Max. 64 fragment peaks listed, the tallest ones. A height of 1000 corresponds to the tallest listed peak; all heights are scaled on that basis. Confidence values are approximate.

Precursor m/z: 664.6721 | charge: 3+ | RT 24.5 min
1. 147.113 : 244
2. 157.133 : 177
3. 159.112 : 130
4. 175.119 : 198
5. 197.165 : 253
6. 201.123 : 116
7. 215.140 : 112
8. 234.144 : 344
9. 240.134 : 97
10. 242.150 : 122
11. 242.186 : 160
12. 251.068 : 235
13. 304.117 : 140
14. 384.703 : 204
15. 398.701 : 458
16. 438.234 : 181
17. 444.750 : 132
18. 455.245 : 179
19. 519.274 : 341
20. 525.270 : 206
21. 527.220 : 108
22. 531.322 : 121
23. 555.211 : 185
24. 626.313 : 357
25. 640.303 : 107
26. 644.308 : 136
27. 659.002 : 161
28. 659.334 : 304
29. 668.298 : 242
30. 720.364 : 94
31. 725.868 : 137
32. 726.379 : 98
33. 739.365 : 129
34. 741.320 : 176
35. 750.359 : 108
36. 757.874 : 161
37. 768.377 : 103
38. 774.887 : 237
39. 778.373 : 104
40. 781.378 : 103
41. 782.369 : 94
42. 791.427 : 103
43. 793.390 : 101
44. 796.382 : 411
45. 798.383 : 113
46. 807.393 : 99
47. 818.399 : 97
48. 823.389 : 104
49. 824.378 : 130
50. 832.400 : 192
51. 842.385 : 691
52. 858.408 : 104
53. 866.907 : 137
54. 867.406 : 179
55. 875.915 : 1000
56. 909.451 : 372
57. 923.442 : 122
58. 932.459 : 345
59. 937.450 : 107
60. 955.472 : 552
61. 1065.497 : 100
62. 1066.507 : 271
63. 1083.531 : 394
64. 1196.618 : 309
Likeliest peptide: KLSDASGHLQITDTSGFSK, 50%; else KISDASGHLQITDTSGFSK, 50%
Observed mass: 1990.994 Da
Annotation under the best match: y1 (147.113), LS internal (201.123), IT internal (215.140), y2 (234.144), LQ internal (242.150), b2 (242.186), b8++ (398.701), y4 (438.234), b9++ (455.245), b10++ (519.274), y5 (525.270), y6 (626.313), parent-NH3+++ (659.002), b7 (659.334), b14-NH3++ (725.868), y14++ (739.365), y15++ (774.887), y16-H2O++ (823.389), y8-H2O (824.378), y16++ (832.400), y8 (842.385), y17-H2O++ (866.907), y17-NH3++ (867.406), y17++ (875.915), y18++ (932.459), y9 (955.472), y10-NH3 (1066.507), y10 (1083.531), y11 (1196.618)

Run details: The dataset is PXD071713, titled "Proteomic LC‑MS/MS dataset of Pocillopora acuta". Sampled organism(s): Pocillopora acuta. Experimental condition: material: whole larvae (pool of 10); time: planula larva. The protease here was trypsin. Acquired on Q Exactive HF with HCD.